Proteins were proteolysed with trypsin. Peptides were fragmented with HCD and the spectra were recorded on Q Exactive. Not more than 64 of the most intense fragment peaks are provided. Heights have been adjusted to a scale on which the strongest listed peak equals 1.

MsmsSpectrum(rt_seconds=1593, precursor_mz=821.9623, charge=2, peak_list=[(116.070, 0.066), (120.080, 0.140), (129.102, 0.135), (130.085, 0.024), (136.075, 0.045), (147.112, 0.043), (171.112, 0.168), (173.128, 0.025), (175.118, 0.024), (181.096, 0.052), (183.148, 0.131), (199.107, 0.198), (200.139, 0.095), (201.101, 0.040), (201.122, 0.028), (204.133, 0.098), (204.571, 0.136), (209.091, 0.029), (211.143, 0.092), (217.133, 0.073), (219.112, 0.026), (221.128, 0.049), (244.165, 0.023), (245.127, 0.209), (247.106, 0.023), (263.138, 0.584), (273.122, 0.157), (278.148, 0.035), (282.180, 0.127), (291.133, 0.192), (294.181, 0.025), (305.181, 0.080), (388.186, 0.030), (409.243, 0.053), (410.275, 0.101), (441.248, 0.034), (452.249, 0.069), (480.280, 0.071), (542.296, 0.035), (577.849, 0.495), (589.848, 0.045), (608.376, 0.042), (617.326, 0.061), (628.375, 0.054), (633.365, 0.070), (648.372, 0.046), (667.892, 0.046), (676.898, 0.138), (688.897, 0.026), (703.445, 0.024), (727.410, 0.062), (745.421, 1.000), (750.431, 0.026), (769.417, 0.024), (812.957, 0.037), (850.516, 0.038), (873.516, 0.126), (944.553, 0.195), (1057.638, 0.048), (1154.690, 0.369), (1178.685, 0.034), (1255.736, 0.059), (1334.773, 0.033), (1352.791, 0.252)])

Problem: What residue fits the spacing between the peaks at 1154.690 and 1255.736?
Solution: The step is 101.046; threonine (T) has residue mass 101.048 and matches it.

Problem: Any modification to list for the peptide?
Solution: Yes, the peptide has acetylation on the N-terminus.

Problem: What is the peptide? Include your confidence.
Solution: [+42.0106]-TFPTPIAKPPVFTGK [good, 85%]

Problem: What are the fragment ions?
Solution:
* 147.112 = y1
* 204.133 = y2
* 305.181 = y3
* 452.249 = y4
* 648.372 = y6
* 745.421 = y7
* 873.516 = y8
* 944.553 = y9
* 1057.638 = y10
* 1154.690 = y11
* 577.849 = y11(2+)
* 1255.736 = y12
* 628.375 = y12(2+)
* 1352.791 = y13
* 676.898 = y13(2+)
* 750.431 = y14(2+)
* 291.133 = b2
* 388.186 = b3
* 129.102 = y1-H2O
* 130.085 = y1-NH3
* 727.410 = y7-H2O
* 1334.773 = y13-H2O
* 667.892 = y13-H2O(2+)
* 273.122 = b2-H2O
* 116.070 = a1
* 263.138 = a2
* 812.957 = precursor-H2O(2+)
* 171.112 = int PT-CO
* 181.096 = int PT-H2O
* 183.148 = int PI-CO
* 199.107 = int PT
* 200.139 = int AK
* 211.143 = int PI
* 217.133 = int FP-CO
* 245.127 = int FP
* 282.180 = int PIA
* 294.181 = int PPV
* 409.243 = int PTPI
* 410.275 = int PIAK
* 441.248 = int PPVF
* 480.280 = int PTPIA
* 542.296 = int PPVFT
* 608.376 = int PTPIAK
* 120.080 = immonium F

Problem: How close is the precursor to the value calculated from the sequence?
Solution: The calculated value is m/z 821.9638, and the resulting error is -1.8 ppm.

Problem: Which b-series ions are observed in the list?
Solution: b2 and b3.

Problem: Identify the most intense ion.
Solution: That's y7 at m/z 745.421, in other words the last 7 residues (PPVFTGK), charge 1+.